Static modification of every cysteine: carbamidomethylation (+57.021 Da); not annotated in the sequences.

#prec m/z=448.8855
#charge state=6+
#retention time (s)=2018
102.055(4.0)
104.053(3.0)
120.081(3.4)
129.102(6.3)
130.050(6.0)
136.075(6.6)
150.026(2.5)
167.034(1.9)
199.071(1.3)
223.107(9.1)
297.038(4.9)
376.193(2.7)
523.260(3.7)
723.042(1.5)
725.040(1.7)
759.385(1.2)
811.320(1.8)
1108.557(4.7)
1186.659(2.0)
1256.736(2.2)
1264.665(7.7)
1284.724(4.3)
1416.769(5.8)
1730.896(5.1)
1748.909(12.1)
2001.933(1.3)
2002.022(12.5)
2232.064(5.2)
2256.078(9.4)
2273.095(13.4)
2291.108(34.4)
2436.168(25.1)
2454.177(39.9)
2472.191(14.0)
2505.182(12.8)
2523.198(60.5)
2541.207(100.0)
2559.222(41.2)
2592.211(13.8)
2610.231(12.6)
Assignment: [Acetyl]-SSYSSDRDRGRDRGFGAPRFGGSR
Conf.: fairly confident, 90%
Formula: C110H170N42O38
Precursor mass error: +1.2 ppm
Cleavages seen: 7 of 23
Stretches of unproven order: Y3-D8, R9-D12, G14-R19, G21-R24
Peak identities:
| m/z | ion |
|---|---|
| 2541.21 | y23-H2O |
| 2559.22 | y23 |
| 2454.18 | y22-H2O |
| 2291.11 | y21-H2O |
| 2472.19 | y22 |
| 2002.02 | y18-H2O |
| 1748.91 | y16 |
| 1264.67 | y12 |
| 136.08 | immonium Y |
| 130.05 | b1 |
| 1730.90 | y16-H2O |
| 1108.56 | y11 |
| 102.06 | a1 |
| 523.26 | y5 |
| 120.08 | immonium F |
| 376.19 | y4 |
| 199.07 | b2-H2O |
| 759.39 | y7-NH3 |

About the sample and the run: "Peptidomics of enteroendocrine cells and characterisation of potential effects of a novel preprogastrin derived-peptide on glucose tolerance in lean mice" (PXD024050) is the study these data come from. The biological source of the sample is Mus musculus. Protease: none. Mass spectrometer used: Q Exactive.